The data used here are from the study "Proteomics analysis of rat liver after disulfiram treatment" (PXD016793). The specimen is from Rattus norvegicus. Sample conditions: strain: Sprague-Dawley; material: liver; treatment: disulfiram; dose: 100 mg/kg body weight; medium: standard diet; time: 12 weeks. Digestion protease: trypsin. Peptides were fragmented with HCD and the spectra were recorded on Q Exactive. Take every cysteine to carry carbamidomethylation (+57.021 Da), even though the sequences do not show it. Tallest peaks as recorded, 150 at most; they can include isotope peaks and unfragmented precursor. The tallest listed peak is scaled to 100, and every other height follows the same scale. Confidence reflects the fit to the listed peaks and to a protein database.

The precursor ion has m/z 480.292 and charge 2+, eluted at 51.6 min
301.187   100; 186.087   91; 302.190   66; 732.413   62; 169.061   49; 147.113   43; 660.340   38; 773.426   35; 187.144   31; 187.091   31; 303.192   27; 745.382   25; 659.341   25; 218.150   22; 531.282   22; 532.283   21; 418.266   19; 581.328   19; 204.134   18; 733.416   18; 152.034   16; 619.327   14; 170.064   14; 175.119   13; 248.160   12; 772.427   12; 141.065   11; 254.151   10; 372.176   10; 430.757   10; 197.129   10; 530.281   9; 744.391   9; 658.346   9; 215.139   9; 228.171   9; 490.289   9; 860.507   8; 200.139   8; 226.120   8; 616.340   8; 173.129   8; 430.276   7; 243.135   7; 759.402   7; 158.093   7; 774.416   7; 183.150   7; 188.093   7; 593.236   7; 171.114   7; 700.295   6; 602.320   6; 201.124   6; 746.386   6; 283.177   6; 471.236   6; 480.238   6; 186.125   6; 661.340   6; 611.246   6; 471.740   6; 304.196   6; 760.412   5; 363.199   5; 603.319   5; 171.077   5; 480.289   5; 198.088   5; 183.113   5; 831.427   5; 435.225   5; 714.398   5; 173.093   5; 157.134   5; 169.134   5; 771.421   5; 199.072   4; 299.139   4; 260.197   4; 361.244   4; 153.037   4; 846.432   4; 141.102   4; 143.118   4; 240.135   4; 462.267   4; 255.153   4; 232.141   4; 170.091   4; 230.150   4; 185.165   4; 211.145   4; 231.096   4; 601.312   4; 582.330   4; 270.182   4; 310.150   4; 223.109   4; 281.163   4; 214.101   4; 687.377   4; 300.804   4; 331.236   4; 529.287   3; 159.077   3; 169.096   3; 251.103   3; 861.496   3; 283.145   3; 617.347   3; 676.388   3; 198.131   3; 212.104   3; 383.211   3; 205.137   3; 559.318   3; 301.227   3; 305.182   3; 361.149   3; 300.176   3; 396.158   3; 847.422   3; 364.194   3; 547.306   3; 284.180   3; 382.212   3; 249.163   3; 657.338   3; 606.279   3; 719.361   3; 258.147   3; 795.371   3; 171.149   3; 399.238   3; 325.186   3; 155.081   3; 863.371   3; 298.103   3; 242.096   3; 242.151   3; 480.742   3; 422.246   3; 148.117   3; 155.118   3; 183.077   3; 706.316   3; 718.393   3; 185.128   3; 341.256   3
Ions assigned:
* 147.113 = y1
* 248.160 = y2
* 361.244 = y3
* 490.289 = y4
* 619.327 = y5
* 732.413 = y6
* 860.507 = y7
* 430.757 = y7++
* 228.171 = b2
* 341.256 = b3
* 300.176 = b5++
* 230.150 = y2-H2O
* 714.398 = y6-H2O
* 422.246 = y7-NH3++
* 211.145 = b2-NH3
* 581.328 = b5-H2O
* 480.289 = precursor++
* 148.117 = y1 iso1
* 249.163 = y2 iso1
* 582.330 = b5-H2O iso1
* 733.416 = y6 iso1
Rank 1: VKLEELTK, probability 0.99
Calculated monoisotopic mass: 958.5699 Da | Intensity explained: 17% | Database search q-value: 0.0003 | Order not fixed by the main ion series: none
Likely interfering peptide: QSYYSIAK/2 at m/z 480.24, with y2 218.150, y3 331.236, y4 418.266, y6 744.391, y7 831.427